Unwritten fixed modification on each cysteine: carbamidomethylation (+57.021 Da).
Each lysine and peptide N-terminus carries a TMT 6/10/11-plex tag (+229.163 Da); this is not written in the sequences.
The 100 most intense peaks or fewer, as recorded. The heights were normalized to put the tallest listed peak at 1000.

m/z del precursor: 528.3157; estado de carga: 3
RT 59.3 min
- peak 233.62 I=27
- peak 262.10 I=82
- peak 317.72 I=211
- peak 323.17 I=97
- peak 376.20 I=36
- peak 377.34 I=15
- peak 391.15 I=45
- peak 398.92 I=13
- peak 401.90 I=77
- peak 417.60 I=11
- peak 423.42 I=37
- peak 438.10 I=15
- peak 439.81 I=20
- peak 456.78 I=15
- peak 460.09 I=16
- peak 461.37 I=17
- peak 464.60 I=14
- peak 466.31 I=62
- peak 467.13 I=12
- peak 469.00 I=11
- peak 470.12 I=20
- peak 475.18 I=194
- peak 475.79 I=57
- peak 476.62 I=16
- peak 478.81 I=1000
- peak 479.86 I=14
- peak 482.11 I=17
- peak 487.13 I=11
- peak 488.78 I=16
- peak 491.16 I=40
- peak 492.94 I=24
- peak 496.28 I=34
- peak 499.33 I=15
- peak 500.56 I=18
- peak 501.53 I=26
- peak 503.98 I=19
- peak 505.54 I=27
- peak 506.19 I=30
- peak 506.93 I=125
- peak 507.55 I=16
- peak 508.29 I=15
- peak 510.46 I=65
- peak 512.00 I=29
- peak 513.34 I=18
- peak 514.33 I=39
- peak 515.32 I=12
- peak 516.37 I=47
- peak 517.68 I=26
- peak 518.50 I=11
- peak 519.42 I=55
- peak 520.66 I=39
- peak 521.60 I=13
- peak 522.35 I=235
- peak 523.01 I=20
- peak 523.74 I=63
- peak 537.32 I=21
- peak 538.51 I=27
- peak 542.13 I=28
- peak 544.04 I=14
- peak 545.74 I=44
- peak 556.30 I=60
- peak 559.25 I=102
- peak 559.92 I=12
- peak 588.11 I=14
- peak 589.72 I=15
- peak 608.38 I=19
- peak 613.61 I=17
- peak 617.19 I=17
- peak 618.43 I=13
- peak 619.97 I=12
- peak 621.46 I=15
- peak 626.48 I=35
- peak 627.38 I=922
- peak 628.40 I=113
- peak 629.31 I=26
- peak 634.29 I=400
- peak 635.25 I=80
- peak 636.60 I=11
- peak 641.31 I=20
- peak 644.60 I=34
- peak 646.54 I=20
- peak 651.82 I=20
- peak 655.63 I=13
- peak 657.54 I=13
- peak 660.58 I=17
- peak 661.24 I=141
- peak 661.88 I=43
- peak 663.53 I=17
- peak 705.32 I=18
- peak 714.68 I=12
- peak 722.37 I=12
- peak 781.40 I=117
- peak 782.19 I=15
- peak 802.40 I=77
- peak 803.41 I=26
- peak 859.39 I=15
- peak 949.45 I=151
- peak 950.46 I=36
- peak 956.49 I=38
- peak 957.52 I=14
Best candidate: AAALAPGPAPAPPPR, near certain
Molecular formula: C70[13C]4H120N19[15N]O18; Precursor error: +3.7 ppm; Bond coverage: 7 of 14; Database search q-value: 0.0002; Source protein: UPF0450 protein C17orf58 (C17orf58, Q2M2W7); Location: 158-172; Organism: Homo sapiens; Measured neutral mass: 1581.925 Da; Residues whose order the peaks leave open: A1-L4, P6-G7, P12-R15
Interpreted peaks: 233.62 is y4^2, 317.72 is y6^2, 391.15 is b7^2, 401.90 is y8^2, 439.81 is b8^2, 475.18 is b9^2, 478.81 is y10^2, 514.33 is y11^2, 522.35 is parent-H2O^3, 523.74 is b10^2, 537.32 is y5, 556.30 is b4, 559.25 is b11^2, 627.38 is b5, 628.40 is b5 M+1, 634.29 is y6, 635.25 is y6 M+1, 781.40 is b7, 802.40 is y8, 803.41 is y8 M+1, 949.45 is b9, 950.46 is b9 M+1, 956.49 is y10, 957.52 is y10 M+1

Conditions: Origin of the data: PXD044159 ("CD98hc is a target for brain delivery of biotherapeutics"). Species sampled: Homo sapiens. Digestion protease: trypsin. The fragmentation method was CID, and the measurements were made on Orbitrap Fusion. Expect fragment mass errors of up to 0.5 m/z.